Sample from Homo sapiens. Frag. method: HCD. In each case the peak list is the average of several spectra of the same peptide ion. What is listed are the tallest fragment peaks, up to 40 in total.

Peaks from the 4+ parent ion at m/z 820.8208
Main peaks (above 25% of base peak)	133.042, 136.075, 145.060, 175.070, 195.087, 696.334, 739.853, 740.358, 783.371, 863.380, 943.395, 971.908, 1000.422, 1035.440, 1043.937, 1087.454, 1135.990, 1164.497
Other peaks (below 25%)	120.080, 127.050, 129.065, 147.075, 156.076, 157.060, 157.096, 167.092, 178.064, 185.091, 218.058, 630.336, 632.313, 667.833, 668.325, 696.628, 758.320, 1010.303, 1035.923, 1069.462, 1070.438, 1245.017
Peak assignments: 127.050 SG-H2O internal | 129.065 GA internal | 133.042 a(1) | 145.060 SG internal | 147.075 SS-CO internal | 157.060 SS-H2O internal | 157.096 PS-CO internal | 175.070 SS internal | 185.091 PS internal | 218.058 b(2) | 632.313 y(11) 2+ | 667.833 y(12) 2+ | 668.325 y(12) 2+ iso1 | 696.334 y(13) 2+ | 739.853 y(14) 2+ | 740.358 y(14) 2+ iso1 | 783.371 y(15) 2+ | 863.380 y(16) 2+ | 943.395 y(17) 2+ | 971.908 y(18) 2+ | 1000.422 y(19) 2+ | 1010.303 b(10) | 1035.440 y(20)-NH3 2+ | 1043.937 y(20) 2+ | 1087.454 y(21) 2+ | 1135.990 y(22) 2+ | 1164.497 y(23) 2+
First choice: C[+57.0215]GPSSGSC[+57.0215]C[+57.0215]GPSSGGC[+57.0215]C[+57.0215]SSGAGGC[+57.0215]SLSHHRPR
Est. probability: 90%
Chemical formula: C121H194N48O48S6
Calculated monoisotopic mass: 3279.2539 Da
Bond coverage: 14 of 31
Protein: Late cornified envelope protein 2C (LCE2C, Q5TA81)
Residues: 48-79
Taxon: Homo sapiens
Residues the ladder does not order: C1-G2, P3-C9, G22-R32